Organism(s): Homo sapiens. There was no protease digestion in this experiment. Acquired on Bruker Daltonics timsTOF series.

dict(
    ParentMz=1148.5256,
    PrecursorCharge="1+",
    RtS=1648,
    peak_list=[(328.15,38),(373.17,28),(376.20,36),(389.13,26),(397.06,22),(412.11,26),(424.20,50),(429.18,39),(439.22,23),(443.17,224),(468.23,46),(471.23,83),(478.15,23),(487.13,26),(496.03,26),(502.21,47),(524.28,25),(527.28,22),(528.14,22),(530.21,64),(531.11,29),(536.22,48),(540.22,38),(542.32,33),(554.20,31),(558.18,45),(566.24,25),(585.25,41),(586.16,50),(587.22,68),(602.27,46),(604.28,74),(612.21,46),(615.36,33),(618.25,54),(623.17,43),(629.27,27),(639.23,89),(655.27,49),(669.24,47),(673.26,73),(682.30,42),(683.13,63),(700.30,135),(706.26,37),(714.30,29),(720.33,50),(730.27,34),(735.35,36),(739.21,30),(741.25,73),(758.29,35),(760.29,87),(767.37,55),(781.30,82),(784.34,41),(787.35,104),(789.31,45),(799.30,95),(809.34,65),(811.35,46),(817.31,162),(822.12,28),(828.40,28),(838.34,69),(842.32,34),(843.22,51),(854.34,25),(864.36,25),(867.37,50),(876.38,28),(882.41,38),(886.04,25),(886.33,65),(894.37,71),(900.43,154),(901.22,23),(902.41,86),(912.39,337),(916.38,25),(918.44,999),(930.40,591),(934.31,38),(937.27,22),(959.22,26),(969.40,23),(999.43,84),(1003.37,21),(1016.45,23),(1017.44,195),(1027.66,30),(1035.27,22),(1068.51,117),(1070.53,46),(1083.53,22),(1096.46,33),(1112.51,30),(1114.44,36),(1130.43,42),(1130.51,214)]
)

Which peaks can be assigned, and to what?
720.33,y7
918.44,y9
328.15,b3
673.26,b6
760.29,b7
817.31,b8
930.40,b9
1017.44,b10
900.43,y9-18
540.22,b5-18
799.30,b8-18
912.39,b9-18
999.43,b10-18
789.31,a8
902.41,a9
1130.51,precursor-18
373.17,internal-DSGI
389.13,internal-EDSG
443.17,internal-PTED
530.21,internal-PTEDS
587.22,internal-PTEDSG

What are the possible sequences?
TEPTEDSGISL, almost certain

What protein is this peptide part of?
General transcription factor II-I (GTF2I, P78347), residues 222 to 232.

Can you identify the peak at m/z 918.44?
Assignment for m/z 918.44: y9, i.e. the last 9 residues (PTEDSGISL), charge 1+.